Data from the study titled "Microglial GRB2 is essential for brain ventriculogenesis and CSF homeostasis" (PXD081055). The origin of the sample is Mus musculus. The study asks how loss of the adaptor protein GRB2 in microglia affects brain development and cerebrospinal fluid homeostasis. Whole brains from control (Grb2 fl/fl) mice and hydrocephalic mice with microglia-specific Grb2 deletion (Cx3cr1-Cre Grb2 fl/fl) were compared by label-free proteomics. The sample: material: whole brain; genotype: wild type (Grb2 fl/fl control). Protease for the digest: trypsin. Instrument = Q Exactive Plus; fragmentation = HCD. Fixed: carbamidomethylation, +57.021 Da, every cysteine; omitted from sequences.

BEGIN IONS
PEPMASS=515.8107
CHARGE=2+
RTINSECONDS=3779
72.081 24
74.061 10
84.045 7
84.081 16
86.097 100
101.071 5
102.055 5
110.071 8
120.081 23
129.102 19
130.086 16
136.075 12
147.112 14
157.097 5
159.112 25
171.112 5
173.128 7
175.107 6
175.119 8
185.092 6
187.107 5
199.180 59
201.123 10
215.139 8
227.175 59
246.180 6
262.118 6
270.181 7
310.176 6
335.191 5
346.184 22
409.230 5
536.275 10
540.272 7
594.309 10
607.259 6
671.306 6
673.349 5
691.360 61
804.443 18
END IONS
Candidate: LLLPSTATSK
Confidence in the match: 99%
Elemental formula: C46H83N11O15; Matched intensity: 66%; Protein: Receptor-type tyrosine-protein phosphatase zeta (Ptprz1, B9EKR1); Position in protein: 1400-1409; Species: Mus musculus; Precursor neutral mass: 1029.607 Da; Residues whose order the peaks leave open: S5-A7, T8-S9
Fragment annotation:
m/z 147.112: y1
m/z 335.191: y3
m/z 594.309: y6
m/z 691.360: y7
m/z 346.184: y7^2
m/z 804.443: y8
m/z 227.175: b2
m/z 129.102: y1-18
m/z 130.086: y1-17
m/z 673.349: y7-18
m/z 199.180: a2
m/z 157.097: int(PS-28)
m/z 185.092: int(PS)
m/z 74.061: imm(T)
m/z 84.081: imm(K-17)
m/z 86.097: imm(L/I)